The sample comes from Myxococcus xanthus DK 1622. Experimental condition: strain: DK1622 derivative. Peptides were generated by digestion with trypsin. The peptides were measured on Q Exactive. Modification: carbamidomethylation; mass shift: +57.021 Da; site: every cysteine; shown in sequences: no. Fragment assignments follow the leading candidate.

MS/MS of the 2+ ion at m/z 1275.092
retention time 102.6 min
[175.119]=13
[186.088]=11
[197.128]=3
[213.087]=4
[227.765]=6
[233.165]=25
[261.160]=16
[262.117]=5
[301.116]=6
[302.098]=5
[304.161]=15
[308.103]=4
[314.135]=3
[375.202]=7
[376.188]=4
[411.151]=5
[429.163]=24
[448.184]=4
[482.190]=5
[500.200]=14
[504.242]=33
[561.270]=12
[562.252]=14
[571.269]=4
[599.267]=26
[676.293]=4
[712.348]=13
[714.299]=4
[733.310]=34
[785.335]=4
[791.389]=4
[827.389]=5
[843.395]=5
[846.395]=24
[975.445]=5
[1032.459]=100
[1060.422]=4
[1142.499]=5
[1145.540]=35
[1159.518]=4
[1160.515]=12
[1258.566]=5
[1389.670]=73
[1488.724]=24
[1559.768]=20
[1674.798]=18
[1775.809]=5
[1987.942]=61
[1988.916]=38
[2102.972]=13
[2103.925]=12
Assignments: 1032.46 y10+; 1389.67 y13+; 1987.94 y19+; 1145.54 y11+; 733.31 y7+; 504.24 y4+; 599.27 int(PDTDAV); 233.17 a2+; 429.16 int(DPDT); 1488.72 y14+; 846.40 y8+; 1559.77 y15+; 1674.80 y16+; 261.16 b2+; 304.16 y2+; 562.25 b5+; 500.20 int(PDTDA); 2102.97 y20+; 175.12 y1+; 1160.52 b11+; 301.12 int(GGDA); 302.10 int(N(+0.98)AD); 975.45 y9+; 1258.57 y12-H2O+; 1142.50 b11-H2O+; 376.19 b3+; 676.29 y6+; 213.09 int(DP); 314.14 int(PDT)
Putative peptide: LFN(+0.98)ADPDTDAVIMIGEIGGDAEER (80%); else LFNADPDTDAVIMIGEIGGDAEER at M+1 (5%)
The 1 Da shift has two readings: isotope or deamidation.